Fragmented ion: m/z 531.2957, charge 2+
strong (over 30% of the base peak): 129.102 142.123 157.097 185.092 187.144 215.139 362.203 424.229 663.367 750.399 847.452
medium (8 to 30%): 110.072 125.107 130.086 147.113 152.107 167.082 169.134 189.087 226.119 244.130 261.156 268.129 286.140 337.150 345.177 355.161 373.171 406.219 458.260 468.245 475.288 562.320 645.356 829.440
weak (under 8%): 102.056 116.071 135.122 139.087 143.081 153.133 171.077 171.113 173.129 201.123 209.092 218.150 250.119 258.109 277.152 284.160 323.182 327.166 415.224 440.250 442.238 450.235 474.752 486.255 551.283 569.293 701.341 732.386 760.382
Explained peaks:
y1-H2O 129.102
y1-NH3 130.086
y1 147.113
internal PS-CO 157.097
internal PS-H2O 167.082
internal ST-H2O 171.077
internal SI-CO 173.129
internal PS 185.092
a2 187.144
internal ST 189.087
internal SI 201.123
b2 215.139
y2-NH3 244.130
y2 261.156
internal TPS-H2O 268.129
internal TPS 286.140
y6-H2O(2+) 323.182
y3-NH3 345.177
y3 362.203
internal PSTS 373.171
y8-H2O(2+) 415.224
y8(2+) 424.229
y4-NH3 458.260
y9(2+) 474.752
y4 475.288
internal PSTSI 486.255
y5 562.320
b6-H2O 569.293
y6-H2O 645.356
y6 663.367
y7-H2O 732.386
y7 750.399
y8-H2O 829.440
y8 847.452
Leading candidate: ITPSTSITNK
Probability: 99%
Molecular formula: C45H80N12O17; Calculated monoisotopic mass: 1060.5764 Da; Mass error: +0.4 ppm; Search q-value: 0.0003; Order not shown by the fragments: none

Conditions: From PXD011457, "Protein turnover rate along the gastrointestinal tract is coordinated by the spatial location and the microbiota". The sample material stems from Mus musculus. The enzyme used for digestion was trypsin. Frag. method: HCD.